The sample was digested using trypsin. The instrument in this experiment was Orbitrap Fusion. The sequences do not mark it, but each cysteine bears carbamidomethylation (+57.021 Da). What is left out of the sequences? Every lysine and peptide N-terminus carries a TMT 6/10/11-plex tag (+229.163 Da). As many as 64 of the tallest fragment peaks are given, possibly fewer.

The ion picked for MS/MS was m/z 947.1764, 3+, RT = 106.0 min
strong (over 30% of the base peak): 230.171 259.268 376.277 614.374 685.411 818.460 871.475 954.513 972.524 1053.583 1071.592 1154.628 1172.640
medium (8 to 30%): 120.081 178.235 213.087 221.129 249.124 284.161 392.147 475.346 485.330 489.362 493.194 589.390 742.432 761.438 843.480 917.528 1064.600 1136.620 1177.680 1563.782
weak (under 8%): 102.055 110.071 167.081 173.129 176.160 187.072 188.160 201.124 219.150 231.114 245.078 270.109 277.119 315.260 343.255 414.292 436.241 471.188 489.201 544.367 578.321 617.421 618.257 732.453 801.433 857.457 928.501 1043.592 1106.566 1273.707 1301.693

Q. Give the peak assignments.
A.
immonium E	102.055
immonium F	120.081
int(TV-CO)	173.129
int(GE)	187.072
int(TV)	201.124
int(TF-CO)	221.129
tag ion	230.171
int(TF-H2O)	231.114
int(ED)	245.078
int(TF)	249.124
int(FE)	277.119
a1	315.260
b1	343.255
y1	376.277
int(FED)	392.147
b2	414.292
y2	475.346
b3	485.330
int(TFED)	493.194
y3	589.390
b4	614.374
b5	685.411
b6	742.432
y5	761.438
y6-NH3	801.433
y6	818.460
a7	843.480
b7	871.475
y7	917.528
b8-H2O	954.513
b8	972.524
a9	1043.592
b9-H2O	1053.583
y8	1064.600
b9	1071.592
b10-H2O	1154.628
b10	1172.640
y9	1177.680
b11-H2O	1301.693
b13	1563.782

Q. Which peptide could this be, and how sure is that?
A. LAAEAGETVTFEDVLFVGGDNVK
Chance of being right: 99%
Next best: none in contention

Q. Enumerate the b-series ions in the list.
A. b1, b2, b3, b4, b5, b6, b7, b8, b9, b10 and b13.

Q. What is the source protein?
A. Large ribosomal subunit protein bL21 (rplU, P26908), residues 25 to 47.

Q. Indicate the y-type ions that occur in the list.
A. y1, y2, y3, y5, y6, y7, y8 and y9.

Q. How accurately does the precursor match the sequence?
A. We calculate m/z 947.1758, so the error is +0.6 ppm.